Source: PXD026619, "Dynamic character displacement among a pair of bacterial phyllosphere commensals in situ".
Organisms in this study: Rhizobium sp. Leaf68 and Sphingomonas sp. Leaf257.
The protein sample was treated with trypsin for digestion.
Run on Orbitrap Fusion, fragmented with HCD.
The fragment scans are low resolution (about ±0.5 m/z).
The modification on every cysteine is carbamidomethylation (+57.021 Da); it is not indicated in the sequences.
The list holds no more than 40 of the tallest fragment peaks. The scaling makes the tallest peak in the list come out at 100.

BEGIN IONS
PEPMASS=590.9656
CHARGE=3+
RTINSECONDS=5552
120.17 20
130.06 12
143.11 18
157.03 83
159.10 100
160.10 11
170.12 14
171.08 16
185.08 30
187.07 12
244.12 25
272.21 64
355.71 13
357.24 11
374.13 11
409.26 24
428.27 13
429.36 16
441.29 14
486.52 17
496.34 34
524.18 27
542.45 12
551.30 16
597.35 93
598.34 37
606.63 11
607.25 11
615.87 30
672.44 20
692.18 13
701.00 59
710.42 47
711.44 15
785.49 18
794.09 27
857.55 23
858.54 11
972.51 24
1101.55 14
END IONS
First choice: ALWGLEEDFLTSHPR (99%)
Modified residues: none | Calculated monoisotopic mass: 1769.8737 Da | Precursor error: +0.7 ppm | Bond coverage: 12 of 14
Peak assignments:
159.10  immonium W
597.35  y5+
157.03  a2+ or y1-H2O+
272.21  y2+
701.00  y12++
710.42  y6+
598.34  y5+ isotope
496.34  y4+
615.87  y10++
185.08  b2+
794.09  y13++
409.26  y3+
972.51  y8+
857.55  y7+
120.17  immonium F
672.44  y11++
551.30  y9++
429.36  y7++
711.44  y6+ isotope
1101.55  y9+
355.71  y6++
428.27  b4+
542.45  y9-H2O++
858.54  y7+ isotope